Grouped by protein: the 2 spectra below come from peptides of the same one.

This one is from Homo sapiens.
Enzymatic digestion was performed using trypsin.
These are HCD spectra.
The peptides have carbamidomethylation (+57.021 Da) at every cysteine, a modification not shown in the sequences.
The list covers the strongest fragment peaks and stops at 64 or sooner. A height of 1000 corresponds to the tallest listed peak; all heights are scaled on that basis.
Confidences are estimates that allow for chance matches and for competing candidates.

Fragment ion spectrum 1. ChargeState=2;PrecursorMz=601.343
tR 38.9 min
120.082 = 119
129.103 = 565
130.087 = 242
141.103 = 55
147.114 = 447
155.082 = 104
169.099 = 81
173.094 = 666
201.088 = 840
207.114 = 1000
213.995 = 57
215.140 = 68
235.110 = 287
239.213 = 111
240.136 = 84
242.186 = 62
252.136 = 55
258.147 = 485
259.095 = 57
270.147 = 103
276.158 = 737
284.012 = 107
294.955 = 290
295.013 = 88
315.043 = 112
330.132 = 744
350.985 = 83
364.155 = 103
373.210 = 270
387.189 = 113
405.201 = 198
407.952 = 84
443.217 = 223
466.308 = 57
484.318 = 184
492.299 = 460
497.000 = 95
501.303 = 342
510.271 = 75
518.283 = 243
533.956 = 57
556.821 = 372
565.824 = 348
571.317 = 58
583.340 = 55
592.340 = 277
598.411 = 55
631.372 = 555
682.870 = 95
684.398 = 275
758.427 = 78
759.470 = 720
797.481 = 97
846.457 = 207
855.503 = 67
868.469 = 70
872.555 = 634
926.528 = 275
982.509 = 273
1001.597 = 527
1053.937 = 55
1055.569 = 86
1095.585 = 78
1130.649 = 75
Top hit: AEELKLLEEK (prob. 0.99)
Marked peaks: y1 +K at 147.114, y2 +E at 276.158, y3 +E at 405.201, y4 +L at 518.283, y5 +L at 631.372, y6 +K at 759.470, y7 +L at 872.555, y8 +E at 1001.597, y8^2 at 501.303, y9 +E at 1130.649, y9^2 at 565.824, b2 +AE at 201.088, b3 +E at 330.132, b4 +L at 443.217, b5 +K at 571.317, b6 +L at 684.398, b7 +L at 797.481, b8 +E at 926.528, b9 +E at 1055.569, y1-18 at 129.103, y1-17 at 130.087, y2-18 at 258.147, y3-18 at 387.189, y8-18^2 at 492.299, y9-18^2 at 556.821, a2 at 173.094, precursor-18^2 at 592.340, int LK at 242.186, int EE at 259.095, int ELKL at 484.318

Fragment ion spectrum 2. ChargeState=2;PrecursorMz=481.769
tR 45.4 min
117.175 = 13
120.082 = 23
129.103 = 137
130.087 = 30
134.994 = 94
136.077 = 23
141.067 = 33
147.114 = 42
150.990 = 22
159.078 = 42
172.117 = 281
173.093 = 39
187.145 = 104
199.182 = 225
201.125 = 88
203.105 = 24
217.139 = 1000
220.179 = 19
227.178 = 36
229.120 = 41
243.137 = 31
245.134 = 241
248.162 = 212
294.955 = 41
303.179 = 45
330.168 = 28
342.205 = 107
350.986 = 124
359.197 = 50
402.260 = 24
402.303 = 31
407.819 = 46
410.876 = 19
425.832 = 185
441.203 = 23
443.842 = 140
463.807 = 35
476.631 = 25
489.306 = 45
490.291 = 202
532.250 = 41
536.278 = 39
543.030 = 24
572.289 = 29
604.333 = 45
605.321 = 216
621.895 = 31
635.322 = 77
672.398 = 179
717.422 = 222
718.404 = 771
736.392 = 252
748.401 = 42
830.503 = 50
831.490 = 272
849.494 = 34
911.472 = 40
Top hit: MLLDLQ(+0.98)TK (prob. 0.99)
Marked peaks: y1 +K at 147.114, y2 +T at 248.162, y4 +LQ(+0.98) at 490.291, y5 +D at 605.321, y6 +L at 718.404, y7 +L at 831.490, b2 +ML at 245.134, y1-18 at 129.103, y1-17 at 130.087, y3-18 at 359.197, a2 at 217.139, int LL-28 at 199.182, int LD-28 at 201.125, int LL at 227.178, int LD at 229.120, int LQ(+0.98) at 243.137, int LLD at 342.205

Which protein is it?
Hyaluronan mediated motility receptor (HMMR, O75330).

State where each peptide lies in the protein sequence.
AEELKLLEEK (410-419), MLLDLQTK (511-518).

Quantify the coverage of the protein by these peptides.
18 of 724 residues, which is 2%.